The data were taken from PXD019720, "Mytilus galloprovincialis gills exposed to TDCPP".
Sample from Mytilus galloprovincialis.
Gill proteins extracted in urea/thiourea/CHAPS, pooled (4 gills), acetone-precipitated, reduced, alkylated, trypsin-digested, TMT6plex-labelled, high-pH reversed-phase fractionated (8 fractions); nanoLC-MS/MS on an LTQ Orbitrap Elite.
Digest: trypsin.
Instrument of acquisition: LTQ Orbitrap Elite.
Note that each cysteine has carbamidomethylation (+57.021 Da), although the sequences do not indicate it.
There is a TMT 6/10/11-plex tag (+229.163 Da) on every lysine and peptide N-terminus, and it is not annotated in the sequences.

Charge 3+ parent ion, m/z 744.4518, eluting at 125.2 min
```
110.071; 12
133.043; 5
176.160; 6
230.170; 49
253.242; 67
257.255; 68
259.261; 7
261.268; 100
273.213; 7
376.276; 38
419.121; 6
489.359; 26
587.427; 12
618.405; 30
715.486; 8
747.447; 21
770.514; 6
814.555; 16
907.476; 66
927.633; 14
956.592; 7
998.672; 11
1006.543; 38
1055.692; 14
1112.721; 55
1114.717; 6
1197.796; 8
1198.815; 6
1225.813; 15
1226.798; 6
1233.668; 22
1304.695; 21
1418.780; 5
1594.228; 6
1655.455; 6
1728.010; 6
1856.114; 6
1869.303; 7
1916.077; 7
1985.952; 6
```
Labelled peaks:
376.276 → y1 +K
489.359 → y2 +L
618.405 → y3 +E
747.447 → y4 +E
907.476 → y5 +C
1006.543 → y6 +V
1233.668 → y9 +GGI
1304.695 → y10 +A
587.427 → b1 +K
715.486 → b2 +Q
814.555 → b3 +V
927.633 → b4 +L
998.672 → b5 +A
1055.692 → b6 +G
1112.721 → b7 +G
1225.813 → b8 +I
419.121 → internal CEE
133.043 → immonium C(cam)
230.170 → intact tag
ID: KQVLAGGIVCEELK, 99%
PTMs: only the fixed ones | Calculated monoisotopic mass: 2230.3328 Da | Bond coverage: 13 of 13 | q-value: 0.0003 | Residues the ladder does not order: none